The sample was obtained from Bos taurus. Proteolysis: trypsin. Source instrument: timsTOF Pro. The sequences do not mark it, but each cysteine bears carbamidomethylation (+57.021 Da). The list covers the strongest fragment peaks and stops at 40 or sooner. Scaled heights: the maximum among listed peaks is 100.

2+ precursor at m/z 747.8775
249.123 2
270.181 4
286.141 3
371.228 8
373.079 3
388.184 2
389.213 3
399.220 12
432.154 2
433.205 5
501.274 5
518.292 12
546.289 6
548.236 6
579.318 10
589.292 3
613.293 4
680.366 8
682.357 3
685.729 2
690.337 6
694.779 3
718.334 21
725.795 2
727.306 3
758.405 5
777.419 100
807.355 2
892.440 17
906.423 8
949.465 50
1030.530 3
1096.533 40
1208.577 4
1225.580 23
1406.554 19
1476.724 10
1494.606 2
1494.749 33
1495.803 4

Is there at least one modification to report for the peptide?
No modification to report.

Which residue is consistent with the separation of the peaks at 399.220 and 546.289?
The gap amounts to 147.069; the matching residue is phenylalanine (F) at residue mass 147.068.

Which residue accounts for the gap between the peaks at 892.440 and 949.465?
The separation is 57.025, consistent with glycine (G) at residue mass 57.021.

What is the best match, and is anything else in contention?
1. LGVEFGDPTGSLFR 0.99

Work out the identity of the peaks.
- y7, 777.419
- y9, 949.465
- y10, 1096.533
- prec, 1494.749
- y11, 1225.580
- b7, 718.334
- y8, 892.440
- b4, 399.220
- a5, 518.292
- y5, 579.318
- a4, 371.228
- y6, 680.366
- a7, 690.337
- b5, 546.289
- GVEF internal, 433.205
- b3, 270.181
- y11^2+, 613.293
- y7^2+, 389.213

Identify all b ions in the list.
b3, b4, b5 and b7.

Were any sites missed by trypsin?
No missed sites.

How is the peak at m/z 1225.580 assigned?
m/z 1225.580 = y11; the last 11 residues (EFGDPTGSLFR), charge 1+.